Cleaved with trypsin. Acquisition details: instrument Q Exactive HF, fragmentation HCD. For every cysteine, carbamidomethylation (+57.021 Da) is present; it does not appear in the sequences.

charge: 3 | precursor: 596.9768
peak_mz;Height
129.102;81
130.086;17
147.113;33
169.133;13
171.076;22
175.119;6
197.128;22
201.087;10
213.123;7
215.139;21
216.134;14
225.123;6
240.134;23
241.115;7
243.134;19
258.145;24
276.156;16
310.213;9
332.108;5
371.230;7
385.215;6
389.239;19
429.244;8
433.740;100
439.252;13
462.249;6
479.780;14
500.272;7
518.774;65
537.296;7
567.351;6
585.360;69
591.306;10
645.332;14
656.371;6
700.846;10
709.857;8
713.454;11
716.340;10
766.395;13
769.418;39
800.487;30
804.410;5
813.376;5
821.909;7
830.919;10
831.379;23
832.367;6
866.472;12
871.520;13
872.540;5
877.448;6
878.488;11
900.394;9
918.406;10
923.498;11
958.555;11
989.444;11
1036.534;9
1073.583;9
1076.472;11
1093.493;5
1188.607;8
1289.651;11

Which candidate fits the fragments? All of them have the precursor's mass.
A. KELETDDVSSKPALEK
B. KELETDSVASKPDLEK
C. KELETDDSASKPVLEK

Answer: C
b and y ions with a match: 20 for A, 17 for B and 27 for C.

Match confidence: 0.99
Fragment annotation: y1-H2O = 129.10; y5 = 585.36; y1 = 147.11; y7 = 800.49; b2 = 258.15; b2-H2O = 240.13; b7 = 831.38; int PV = 197.13; int EL-CO = 215.14; y3 = 389.24; int EL = 243.13; y1-NH3 = 130.09; y2 = 276.16; y12^2 = 645.33; y9^2 = 479.78; int SK = 216.13; int PV-CO = 169.13; int PVLE = 439.25; y8 = 871.52; y14^2 = 766.40; y12 = 1289.65; b10 = 1076.47; y6 = 713.45; b9 = 989.44; y9 = 958.56; b8 = 918.41; prec-NH3^3 = 591.31; y15^2 = 830.92; b6 = 716.34; b13^2 = 700.85; b8-H2O = 900.39; int PVL = 310.21; y10 = 1073.58; y13^2 = 709.86; y11 = 1188.61; y10^2 = 537.30; b4 = 500.27; b3 = 371.23; b15^2 = 821.91; b2-NH3 = 241.12; int EL-H2O = 225.12; y5-H2O = 567.35; int TDD = 332.11